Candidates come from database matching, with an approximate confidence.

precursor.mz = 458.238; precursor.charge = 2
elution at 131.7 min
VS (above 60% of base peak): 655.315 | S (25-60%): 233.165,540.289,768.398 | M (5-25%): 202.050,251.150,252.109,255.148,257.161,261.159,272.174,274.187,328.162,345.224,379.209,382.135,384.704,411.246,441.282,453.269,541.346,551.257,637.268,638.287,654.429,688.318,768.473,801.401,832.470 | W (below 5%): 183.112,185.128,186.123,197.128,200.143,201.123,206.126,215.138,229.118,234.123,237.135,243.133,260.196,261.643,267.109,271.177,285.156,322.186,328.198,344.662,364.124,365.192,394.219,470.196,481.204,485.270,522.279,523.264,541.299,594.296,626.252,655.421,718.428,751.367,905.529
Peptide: FLDEHVR
Reliability: confident, 99%
Could also be: none close
Theoretical neutral mass: 914.4610 Da | Source protein: Branched-chain-amino-acid aminotransferase (ilvE, Q8KC21) | Taxon: Chlorobaculum tepidum | Precursor neutral mass: 914.461 Da | Termini: one end was not made by the enzyme | Order not shown by the fragments: V6-R7
Explained peaks: int(LD-CO) 201.123 | int(LD) 229.118 | a2 233.165 | int(HV) 237.135 | y2-NH3 257.161 | b2 261.159 | y4-H2O++ 261.643 | int(EH) 267.109 | y2 274.187 | y5++ 328.162 | int(DEH-H2O) 364.124 | int(DEH) 382.135 | y6++ 384.704 | y3-NH3 394.219 | y3 411.246 | int(DEHV) 481.204 | y4-H2O 522.279 | y4-NH3 523.264 | y4 540.289 | y5-NH3 638.287 | y5 655.315 | y6-NH3 751.367 | y6 768.398

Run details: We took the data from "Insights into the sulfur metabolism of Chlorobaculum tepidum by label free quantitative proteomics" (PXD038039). The sample was sourced from Chlorobaculum tepidum TLS. The sample: material: whole cell lysate; time: 40 hours post incubation. The digesting enzyme was trypsin. Fragmentation method: HCD.